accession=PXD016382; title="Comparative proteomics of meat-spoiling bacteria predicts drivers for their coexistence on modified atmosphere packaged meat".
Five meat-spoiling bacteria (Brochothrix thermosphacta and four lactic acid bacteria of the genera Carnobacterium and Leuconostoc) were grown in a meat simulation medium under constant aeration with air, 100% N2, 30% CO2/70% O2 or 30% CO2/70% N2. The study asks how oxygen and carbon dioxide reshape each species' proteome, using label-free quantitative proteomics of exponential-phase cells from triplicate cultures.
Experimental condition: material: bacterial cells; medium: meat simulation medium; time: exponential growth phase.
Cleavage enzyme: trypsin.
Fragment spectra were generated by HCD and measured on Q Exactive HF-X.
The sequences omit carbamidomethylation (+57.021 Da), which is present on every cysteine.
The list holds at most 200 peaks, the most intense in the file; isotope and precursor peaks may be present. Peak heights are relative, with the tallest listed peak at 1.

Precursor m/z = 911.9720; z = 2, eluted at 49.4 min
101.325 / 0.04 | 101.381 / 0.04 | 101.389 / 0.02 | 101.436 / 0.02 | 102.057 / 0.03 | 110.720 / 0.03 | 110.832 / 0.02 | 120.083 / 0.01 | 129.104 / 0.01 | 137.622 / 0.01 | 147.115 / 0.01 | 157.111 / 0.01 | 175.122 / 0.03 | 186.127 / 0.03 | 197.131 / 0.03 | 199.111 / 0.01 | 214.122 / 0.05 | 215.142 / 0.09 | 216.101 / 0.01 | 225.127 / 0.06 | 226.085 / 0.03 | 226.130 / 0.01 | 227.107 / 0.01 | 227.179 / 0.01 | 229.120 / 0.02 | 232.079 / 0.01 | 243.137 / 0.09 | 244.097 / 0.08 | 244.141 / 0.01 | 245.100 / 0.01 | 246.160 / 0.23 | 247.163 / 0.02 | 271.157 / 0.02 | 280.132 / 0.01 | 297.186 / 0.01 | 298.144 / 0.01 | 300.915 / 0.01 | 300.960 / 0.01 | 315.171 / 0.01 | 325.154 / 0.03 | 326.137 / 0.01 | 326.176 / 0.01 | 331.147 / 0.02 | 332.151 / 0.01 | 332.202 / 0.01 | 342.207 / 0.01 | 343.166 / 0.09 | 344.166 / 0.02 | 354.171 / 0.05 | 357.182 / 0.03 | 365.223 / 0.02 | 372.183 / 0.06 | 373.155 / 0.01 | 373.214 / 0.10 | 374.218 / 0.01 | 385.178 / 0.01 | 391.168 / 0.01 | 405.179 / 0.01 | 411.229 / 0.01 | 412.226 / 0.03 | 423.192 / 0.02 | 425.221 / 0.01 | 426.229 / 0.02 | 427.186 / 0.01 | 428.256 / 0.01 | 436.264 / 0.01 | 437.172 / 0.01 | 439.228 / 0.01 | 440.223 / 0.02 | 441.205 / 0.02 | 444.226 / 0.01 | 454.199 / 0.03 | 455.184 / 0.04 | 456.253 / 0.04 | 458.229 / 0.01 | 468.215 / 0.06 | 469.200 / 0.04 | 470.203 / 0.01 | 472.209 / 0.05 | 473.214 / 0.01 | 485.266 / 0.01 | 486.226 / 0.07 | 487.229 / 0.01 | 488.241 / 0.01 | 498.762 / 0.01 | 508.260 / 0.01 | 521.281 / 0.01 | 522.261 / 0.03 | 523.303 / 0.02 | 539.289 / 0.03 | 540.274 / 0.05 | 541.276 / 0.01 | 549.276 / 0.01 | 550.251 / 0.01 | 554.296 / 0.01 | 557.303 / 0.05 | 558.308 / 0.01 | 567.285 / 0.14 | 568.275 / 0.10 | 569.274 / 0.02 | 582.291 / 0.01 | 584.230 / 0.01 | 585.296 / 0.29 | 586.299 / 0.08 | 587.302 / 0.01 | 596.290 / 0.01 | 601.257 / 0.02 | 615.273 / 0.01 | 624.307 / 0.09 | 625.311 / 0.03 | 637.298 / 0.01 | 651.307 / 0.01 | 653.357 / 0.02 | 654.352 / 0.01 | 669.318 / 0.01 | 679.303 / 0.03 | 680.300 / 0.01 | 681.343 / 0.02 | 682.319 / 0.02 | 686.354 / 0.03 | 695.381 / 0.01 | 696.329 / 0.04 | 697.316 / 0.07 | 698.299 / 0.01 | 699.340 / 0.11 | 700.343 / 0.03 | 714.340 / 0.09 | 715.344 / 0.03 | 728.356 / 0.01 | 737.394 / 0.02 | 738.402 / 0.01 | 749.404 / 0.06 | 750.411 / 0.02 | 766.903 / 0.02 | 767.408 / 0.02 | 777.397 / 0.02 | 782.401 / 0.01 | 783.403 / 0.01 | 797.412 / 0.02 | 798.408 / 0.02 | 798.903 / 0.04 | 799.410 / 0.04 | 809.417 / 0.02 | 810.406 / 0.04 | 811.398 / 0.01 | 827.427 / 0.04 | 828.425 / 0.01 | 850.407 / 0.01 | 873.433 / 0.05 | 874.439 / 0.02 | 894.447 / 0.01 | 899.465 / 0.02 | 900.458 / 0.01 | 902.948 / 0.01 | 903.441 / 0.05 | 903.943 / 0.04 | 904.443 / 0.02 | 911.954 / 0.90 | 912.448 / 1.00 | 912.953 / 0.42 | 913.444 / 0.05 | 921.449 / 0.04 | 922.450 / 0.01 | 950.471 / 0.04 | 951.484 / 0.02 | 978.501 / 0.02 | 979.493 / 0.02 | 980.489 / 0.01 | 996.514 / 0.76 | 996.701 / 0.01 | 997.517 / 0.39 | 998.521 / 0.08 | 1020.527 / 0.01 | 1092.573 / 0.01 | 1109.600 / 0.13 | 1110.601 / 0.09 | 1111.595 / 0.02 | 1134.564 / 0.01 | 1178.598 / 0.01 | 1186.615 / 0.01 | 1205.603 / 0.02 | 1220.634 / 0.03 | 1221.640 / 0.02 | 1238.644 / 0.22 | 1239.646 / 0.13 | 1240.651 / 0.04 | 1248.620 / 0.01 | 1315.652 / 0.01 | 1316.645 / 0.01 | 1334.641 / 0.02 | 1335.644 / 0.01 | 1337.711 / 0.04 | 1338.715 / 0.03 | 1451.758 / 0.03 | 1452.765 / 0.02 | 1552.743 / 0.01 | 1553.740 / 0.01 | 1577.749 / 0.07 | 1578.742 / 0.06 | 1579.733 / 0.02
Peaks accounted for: 102.057 a1, 129.104 y1-H2O, 147.115 y1, 186.127 internal NV-CO, 199.111 internal PT, 214.122 internal NV, 215.142 a2, 216.101 internal EN-CO, 225.127 b2-H2O, 226.085 internal EN-H2O, 226.130 b2-H2O 13C, 227.107 internal PE, 229.120 internal VE, 243.137 b2, 244.097 internal EN, 244.141 b2 13C, 245.100 internal EN 13C, 315.171 internal TVN, 325.154 internal ENV-H2O, 342.207 internal VEI, 343.166 internal ENV, 344.166 internal ENV 13C, 354.171 b3-H2O, 357.182 internal LEN, 372.183 b3, 373.214 y3, 374.218 y3 13C, 412.226 internal PTVN, 456.253 internal LENV, 458.229 a4, 468.215 b4-H2O, 469.200 b4-NH3, 470.203 b4-NH3 13C, 472.209 internal ENVE, 473.214 internal ENVE 13C, 486.226 b4, 487.229 b4 13C, 488.241 y4, 498.762 y9²⁺, 557.303 a5, 558.308 a5 13C, 567.285 b5-H2O, 568.275 b5-NH3, 569.274 b5-NH3 13C, 585.296 b5, 586.299 b5 13C, 587.302 b5 13C2, 624.307 internal PTVNPD, 625.311 internal PTVNPD 13C, 682.319 y6-NH3, 696.329 b6-H2O, 697.316 b6-NH3, 699.340 y6, 700.343 y6 13C, 714.340 b6, 715.344 b6 13C, 809.417 b7-H2O, 810.406 b7-NH3, 827.427 b7, 828.425 b7 13C, 899.465 y8, 978.501 y9-H2O, 979.493 y9-NH3, 980.489 y9-NH3 13C, 996.514 y9, 997.517 y9 13C, 998.521 y9 13C2, 1092.573 y10-NH3, 1109.600 y10, 1110.601 y10 13C, 1111.595 y10 13C2, 1220.634 b11-H2O, 1221.640 b11-H2O 13C, 1238.644 b11, 1239.646 b11 13C, 1240.651 b11 13C2, 1337.711 y12, 1338.715 y12 13C, 1451.758 y13, 1452.765 y13 13C
Candidate peptides:
- ELENVEIPTVNPDPEK	99%
Elemental formula: C79H127N19O30
Monoisotopic mass: 1821.8996 Da
Explained intensity: 50%
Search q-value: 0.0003
Order not fixed by the main ion series: E1-L2, T9-V10, P14-E15
Likely interfering peptide: RNPIGYGDALEEFDAR (2+), giving 175.122 y1, 246.160 y2, 271.157 b2, 508.260 y4, 873.433 b8, 950.471 y8, 1315.652 b12, 1552.743 y14, 1577.749 b14